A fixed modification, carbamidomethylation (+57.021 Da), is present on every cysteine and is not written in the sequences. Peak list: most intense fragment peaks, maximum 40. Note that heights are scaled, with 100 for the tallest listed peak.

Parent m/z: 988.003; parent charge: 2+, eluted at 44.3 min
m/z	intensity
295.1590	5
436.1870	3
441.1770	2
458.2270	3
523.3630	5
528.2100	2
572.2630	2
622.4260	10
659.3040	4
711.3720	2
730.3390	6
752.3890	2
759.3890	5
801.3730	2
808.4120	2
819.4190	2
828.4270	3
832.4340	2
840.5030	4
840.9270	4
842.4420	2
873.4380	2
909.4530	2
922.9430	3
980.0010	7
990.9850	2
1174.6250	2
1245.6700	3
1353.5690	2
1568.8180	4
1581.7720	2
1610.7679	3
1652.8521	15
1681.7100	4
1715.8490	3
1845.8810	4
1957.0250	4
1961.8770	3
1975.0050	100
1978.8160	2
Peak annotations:
458.2270 → y3 +YYI
572.2630 → y5 +GG
659.3040 → y6 +S
730.3390 → y7 +A
801.3730 → y8 +A
1353.5690 → y13
523.3630 → b5
622.4260 → b6 +V
840.5030 → b8 +SM
1174.6250 → b11 +GNY
1245.6700 → b12 +A
759.3890 → b16^2+
840.9270 → b17^2+ +Y
1975.0050 → precursor
441.1770 → internal-GGYY
Hits:
  VKPVVVSMGNYAASGGYYI (firm)
PTMs: none | Cleavage: one end was not made by the enzyme | Stretches of unproven order: V1-V5, S7-M8, G9-Y11, Y18-I19

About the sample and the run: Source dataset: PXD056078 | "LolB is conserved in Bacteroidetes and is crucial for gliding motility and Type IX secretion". The sample was taken from Flavobacterium johnsoniae. The protease here was trypsin. The peptides were measured on timsTOF Pro.